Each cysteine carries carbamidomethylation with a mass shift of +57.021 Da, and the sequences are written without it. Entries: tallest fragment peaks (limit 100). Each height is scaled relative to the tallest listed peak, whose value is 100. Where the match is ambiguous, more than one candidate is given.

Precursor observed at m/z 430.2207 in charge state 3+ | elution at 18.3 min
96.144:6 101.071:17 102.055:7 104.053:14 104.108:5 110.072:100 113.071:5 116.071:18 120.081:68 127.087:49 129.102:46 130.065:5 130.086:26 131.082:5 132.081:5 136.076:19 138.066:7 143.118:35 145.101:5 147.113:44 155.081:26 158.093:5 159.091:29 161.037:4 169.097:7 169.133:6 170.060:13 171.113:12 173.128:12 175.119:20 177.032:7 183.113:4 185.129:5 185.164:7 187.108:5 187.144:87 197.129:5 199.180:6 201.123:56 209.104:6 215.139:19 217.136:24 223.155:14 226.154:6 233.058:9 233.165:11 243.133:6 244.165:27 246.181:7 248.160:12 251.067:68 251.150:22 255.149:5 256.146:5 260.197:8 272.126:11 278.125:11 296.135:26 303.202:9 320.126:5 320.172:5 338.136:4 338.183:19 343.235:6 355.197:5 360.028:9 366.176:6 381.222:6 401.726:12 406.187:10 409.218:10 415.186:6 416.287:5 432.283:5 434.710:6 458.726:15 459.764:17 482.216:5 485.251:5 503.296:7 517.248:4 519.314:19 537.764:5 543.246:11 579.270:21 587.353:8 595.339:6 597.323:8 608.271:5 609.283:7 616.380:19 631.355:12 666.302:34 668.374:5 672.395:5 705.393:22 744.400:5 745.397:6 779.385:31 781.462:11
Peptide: TLSAHLSPCFR
Certainty: 99%
Competing matches: none found
Modifications: only the fixed ones
Molecular formula: C56H89N17O16S
Precursor error: +0.7 ppm
Explained intensity: 32%
Cleavages seen: 7 of 10
Neutral mass: 1287.640 Da
Ion assignments:
m/z 110.07: imm. H
m/z 120.08: imm. F
m/z 158.09: y1-NH3+
m/z 175.12: y1+
m/z 187.14: a2+
m/z 197.13: b2-H2O+
m/z 215.14: b2+
m/z 278.13: int SAH-H2O
m/z 296.14: int SAH
m/z 320.17: int HLS-H2O
m/z 338.18: int HLS
m/z 355.20: b4-H2O+
m/z 409.22: int LSAH
m/z 458.73: y7++
m/z 482.22: y3+
m/z 537.76: y9++
m/z 579.27: y4+
m/z 666.30: y5+
m/z 779.39: y6+

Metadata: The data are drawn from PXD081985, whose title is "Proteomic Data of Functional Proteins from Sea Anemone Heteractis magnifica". Experimental condition: organism: Heteractis magnifica; material: tentacle tissue. enzyme=trypsin. MS/MS on Q Exactive, fragmentation by HCD.